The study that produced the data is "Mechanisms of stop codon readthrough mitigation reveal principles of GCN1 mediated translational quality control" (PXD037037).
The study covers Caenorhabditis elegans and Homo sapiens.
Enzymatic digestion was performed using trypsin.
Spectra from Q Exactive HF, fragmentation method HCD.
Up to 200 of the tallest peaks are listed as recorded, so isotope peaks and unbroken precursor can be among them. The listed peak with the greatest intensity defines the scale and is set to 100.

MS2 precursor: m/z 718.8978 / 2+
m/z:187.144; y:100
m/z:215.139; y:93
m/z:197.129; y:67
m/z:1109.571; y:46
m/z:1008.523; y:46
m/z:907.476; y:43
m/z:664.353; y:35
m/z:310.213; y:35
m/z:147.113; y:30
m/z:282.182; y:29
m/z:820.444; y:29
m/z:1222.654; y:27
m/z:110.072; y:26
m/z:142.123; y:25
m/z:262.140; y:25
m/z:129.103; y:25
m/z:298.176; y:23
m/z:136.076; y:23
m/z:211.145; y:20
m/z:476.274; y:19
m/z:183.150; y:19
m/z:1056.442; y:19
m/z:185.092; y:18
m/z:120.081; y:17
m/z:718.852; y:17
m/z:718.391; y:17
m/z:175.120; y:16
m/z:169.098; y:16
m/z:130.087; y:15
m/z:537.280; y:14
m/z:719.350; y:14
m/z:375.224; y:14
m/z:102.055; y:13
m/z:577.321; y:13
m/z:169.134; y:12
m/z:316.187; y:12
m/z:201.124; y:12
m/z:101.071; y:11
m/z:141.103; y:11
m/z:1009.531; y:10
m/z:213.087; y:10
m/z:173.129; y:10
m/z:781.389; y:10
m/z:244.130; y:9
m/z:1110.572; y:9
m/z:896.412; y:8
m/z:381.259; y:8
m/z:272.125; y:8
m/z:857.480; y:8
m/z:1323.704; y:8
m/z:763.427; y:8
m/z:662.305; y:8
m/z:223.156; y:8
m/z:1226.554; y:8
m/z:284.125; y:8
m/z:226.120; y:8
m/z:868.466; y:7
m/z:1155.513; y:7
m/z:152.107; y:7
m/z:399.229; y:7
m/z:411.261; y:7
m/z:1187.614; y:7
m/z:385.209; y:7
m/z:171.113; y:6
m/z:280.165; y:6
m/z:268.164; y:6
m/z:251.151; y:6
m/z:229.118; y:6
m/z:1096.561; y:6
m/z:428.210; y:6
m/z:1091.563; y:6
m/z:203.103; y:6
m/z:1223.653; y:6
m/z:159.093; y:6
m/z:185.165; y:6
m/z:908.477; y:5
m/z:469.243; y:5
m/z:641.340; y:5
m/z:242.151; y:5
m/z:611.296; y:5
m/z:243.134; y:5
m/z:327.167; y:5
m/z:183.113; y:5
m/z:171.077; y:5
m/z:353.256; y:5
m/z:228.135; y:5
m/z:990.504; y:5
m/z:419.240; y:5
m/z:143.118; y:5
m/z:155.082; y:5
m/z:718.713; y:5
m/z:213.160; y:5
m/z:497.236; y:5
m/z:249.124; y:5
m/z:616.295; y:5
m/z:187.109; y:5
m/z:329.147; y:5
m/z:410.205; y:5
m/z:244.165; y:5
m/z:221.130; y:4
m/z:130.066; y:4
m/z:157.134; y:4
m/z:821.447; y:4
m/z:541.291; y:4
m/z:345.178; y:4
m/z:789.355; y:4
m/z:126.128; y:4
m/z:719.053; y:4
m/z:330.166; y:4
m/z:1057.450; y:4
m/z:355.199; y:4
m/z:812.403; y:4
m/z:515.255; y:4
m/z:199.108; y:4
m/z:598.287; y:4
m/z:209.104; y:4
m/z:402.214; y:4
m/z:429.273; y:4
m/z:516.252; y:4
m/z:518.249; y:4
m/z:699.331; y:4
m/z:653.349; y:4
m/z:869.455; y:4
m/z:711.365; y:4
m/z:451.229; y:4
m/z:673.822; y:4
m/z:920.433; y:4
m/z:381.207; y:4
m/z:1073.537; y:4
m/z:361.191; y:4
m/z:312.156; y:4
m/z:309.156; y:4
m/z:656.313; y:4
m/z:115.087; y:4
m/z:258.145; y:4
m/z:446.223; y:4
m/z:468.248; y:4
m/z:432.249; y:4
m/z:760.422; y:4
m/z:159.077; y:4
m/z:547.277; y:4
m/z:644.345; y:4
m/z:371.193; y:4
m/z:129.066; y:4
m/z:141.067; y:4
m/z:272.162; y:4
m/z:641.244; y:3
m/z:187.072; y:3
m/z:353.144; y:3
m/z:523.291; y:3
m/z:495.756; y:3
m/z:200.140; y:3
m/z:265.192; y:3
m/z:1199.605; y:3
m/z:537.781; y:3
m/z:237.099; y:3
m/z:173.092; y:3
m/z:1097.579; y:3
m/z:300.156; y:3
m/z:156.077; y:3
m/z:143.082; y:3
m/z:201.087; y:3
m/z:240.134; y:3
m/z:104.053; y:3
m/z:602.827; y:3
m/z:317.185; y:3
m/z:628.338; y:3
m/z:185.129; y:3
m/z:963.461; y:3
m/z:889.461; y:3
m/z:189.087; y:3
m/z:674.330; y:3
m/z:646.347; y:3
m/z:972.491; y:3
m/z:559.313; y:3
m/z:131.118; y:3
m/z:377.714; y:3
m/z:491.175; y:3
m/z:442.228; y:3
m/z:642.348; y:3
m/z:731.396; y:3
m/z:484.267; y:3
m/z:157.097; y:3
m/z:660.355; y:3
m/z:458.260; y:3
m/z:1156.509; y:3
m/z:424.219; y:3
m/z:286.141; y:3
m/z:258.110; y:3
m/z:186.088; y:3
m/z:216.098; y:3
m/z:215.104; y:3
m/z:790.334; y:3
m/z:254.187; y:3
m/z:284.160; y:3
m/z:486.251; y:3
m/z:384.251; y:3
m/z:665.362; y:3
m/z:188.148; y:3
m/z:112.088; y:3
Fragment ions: 147.113: y1; 262.140: y2; 375.224: y3; 476.274: y4; 577.321: y5; 664.353: y6; 763.427: y7; 820.444: y8; 907.476: y9; 1008.523: y10; 1109.571: y11; 1222.654: y12; 1323.704: y13; 215.139: b2; 429.273: b4; 129.103: y1-H2O; 130.087: y1-NH3; 244.130: y2-H2O; 458.260: y4-H2O; 559.313: y5-H2O; 646.347: y6-H2O; 402.214: y8-NH3²⁺; 889.461: y9-H2O; 990.504: y10-H2O; 495.756: y10-H2O²⁺; 1091.563: y11-H2O; 602.827: y12-H2O²⁺; 653.349: y13-H2O²⁺; 197.129: b2-H2O; 310.213: b3-H2O; 411.261: b4-H2O; 187.144: a2; 157.097: int(GV); 169.098: int(VS-H2O); 171.077: int(TS-H2O); 185.092: int(TT-H2O); 187.109: int(VS); 189.087: int(TS); 201.124: int(LD-CO); 203.103: int(TT); 229.118: int(LD); 298.176: int(TLT-H2O); 312.156: int(TLD-H2O); 316.187: int(TLT); 330.166: int(TLD); 345.178: int(TSGV); 188.148: a2 M+1; 665.362: y6 M+1; 821.447: y8 M+1; 908.477: y9 M+1; 1009.531: y10 M+1; 1110.572: y11 M+1; 1223.653: y12 M+1
Call: ITLTTSGVSTTLDK, probability 99%
Molecular formula: C61H109N15O24 | Calculated monoisotopic mass: 1435.7770 Da | Precursor error: +2.8 ppm | Bond coverage: 13 of 13 | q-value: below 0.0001 | From protein: CUB_2 domain-containing protein (hpo-6, Q95Y17) | Species: Caenorhabditis elegans | Stretches of unproven order: none